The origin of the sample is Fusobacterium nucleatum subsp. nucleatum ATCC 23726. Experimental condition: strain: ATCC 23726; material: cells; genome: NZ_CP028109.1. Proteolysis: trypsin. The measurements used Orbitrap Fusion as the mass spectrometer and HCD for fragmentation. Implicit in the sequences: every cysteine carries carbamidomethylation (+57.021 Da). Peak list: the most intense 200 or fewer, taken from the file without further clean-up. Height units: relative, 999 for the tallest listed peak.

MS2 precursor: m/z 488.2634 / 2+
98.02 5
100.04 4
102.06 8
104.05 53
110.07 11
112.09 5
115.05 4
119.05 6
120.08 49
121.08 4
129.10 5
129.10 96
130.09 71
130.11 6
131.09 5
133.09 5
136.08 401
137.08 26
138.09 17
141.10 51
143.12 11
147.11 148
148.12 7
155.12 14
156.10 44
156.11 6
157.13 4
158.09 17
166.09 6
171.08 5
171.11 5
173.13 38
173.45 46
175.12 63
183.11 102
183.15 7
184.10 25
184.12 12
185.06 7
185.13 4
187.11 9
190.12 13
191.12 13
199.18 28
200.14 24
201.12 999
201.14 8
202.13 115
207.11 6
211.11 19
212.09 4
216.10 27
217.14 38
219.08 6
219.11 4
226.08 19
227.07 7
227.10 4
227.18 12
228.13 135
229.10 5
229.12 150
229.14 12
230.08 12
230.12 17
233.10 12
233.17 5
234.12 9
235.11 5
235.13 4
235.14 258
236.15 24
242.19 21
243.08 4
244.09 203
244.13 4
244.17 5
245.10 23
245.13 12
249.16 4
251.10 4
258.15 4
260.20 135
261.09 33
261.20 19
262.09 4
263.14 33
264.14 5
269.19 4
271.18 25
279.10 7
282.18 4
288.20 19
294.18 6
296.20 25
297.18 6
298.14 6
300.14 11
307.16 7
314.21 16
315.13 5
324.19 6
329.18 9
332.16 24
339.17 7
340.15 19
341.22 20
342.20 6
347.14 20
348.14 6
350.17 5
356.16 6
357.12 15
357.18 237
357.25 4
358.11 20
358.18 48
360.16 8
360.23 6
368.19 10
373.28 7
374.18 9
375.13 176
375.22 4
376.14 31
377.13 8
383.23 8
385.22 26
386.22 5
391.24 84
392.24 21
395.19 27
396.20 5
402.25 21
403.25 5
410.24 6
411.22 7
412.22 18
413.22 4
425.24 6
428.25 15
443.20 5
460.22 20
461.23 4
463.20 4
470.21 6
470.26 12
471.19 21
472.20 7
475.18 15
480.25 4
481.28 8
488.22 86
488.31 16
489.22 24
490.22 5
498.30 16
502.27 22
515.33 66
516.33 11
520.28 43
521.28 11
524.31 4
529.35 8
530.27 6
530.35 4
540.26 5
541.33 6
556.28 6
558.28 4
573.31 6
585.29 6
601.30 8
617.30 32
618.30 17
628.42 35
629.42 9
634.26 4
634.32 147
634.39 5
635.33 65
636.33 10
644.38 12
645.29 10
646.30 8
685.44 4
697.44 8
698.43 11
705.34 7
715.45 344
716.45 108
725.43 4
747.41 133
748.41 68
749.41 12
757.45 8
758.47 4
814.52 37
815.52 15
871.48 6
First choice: DLINEMIK 99%
PTMs: none
Chemical formula: C42H74N10O14S
Neutral mass: 974.512 Da
Marked peaks: 147.11 is y1 | 260.20 is y2 | 391.24 is y3 | 520.28 is y4 | 634.32 is y5 | 747.41 is y6 | 229.12 is b2 | 342.20 is b3 | 585.29 is b5 | 129.10 is y1-18 | 130.09 is y1-17 | 242.19 is y2-18 | 502.27 is y4-18 | 617.30 is y5-17 | 211.11 is b2-18 | 324.19 is b3-18 | 201.12 is a2 | 314.21 is a3 | 339.17 is int. INE-18 | 341.22 is int. LIN | 356.16 is int. EMI-18 | 357.12 is int. NEM-18 | 357.18 is int. INE | 374.18 is int. EMI | 375.13 is int. NEM | 470.26 is int. LINE | 488.22 is int. INEM | 102.06 is imm. E | 104.05 is imm. M | 130.11 is y1-18 13C | 131.09 is y1-17 13C | 148.12 is y1 13C | 202.13 is a2 13C | 230.12 is b2 13C | 261.20 is y2 13C | 358.18 is int. INE 13C | 376.14 is int. NEM 13C | 392.24 is y3 13C | 489.22 is int. INEM 13C | 521.28 is y4 13C | 618.30 is y5-17 13C | 635.33 is y5 13C | 636.33 is y5 13C2 | 748.41 is y6 13C | 749.41 is y6 13C2